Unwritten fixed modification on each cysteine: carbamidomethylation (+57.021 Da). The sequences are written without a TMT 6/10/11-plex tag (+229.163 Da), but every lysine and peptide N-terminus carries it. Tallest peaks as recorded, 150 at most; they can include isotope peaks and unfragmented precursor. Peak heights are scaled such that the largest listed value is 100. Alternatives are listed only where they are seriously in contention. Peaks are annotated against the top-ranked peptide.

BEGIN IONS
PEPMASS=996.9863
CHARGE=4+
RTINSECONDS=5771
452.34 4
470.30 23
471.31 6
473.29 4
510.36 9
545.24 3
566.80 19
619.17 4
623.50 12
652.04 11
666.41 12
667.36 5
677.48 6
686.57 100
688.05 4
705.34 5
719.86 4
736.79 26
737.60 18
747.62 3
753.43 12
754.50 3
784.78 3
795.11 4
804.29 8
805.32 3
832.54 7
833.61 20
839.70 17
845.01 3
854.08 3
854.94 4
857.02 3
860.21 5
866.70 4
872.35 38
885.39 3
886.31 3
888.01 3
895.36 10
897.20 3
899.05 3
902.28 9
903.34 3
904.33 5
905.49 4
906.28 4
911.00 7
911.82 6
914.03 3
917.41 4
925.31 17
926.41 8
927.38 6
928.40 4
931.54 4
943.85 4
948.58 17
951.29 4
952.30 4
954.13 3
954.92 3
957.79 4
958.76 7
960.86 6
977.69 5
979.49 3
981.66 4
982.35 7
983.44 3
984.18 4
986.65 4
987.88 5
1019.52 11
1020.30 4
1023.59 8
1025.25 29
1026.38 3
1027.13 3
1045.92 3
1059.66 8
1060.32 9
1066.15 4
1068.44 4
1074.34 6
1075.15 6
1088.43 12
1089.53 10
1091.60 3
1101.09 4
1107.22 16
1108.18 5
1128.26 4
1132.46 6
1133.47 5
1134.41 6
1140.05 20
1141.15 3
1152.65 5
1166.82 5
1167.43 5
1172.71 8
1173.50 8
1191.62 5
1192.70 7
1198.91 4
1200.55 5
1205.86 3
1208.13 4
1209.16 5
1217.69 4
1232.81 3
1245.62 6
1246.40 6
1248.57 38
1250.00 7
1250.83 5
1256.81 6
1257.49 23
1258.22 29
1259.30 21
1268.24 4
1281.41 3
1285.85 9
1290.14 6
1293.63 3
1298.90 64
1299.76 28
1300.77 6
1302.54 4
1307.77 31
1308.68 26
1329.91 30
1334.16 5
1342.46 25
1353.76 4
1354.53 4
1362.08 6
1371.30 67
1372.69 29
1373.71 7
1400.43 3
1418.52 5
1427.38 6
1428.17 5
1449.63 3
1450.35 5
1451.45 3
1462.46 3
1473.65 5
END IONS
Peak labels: 686.57 is y13^2, 1298.90 is b23-H2O^2 or b23-NH3^2, 1248.57 is b22-NH3^2 or b22-H2O^2, 1307.77 is b23^2, 1025.25 is b18^2, 736.79 is y14^2, 1342.46 is y25^2, 470.30 is y4, 1257.49 is y12-NH3 or b22^2, 566.80 is b9^2, 925.31 is y9, 666.41 is y6, 753.43 is y7, 1088.43 is y10, 1019.52 is b8, 1089.53 is y10 M+1, 895.36 is y25^3, 510.36 is b8^2, 926.41 is y9 M+1, 1059.66 is b19-H3PO4^2, 804.29 is b5, 471.31 is y4 M+1, 1132.46 is b9, 1245.62 is b10, 705.34 is b4, 667.36 is y6 M+1, 1133.47 is b9 M+1, 1302.54 is b11, 805.32 is b5 M+1, 754.50 is y7 M+1
Proposed peptide: SQEMVTGGILGPGNHLLDS(ph)PSLTPGEYGDSPVPTPR
Reliability: 85%
Could also be: SQEMVTGGILGPGNHLLDSPS(ph)LTPGEYGDSPVPTPR (prob. 10%)
Mods: phosphorylation on S19
Chemical formula: C167[13C]4H272N44[15N]O60PS
Monoisotopic mass: 3983.9179 Da
Error: -0.5 ppm
Bonds covered: 14 of 35
Precursor neutral mass: 3983.916 Da

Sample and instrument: Species of origin: Homo sapiens. Experimental condition: strain: HEK293T; material: cells; extract: phosphopeptide enrichment (Fe-NTA); fraction: 6. For digestion, trypsin was used. Acquisition: CID on Orbitrap Fusion Lumos. Fragment m/z values are accurate only to about 0.5.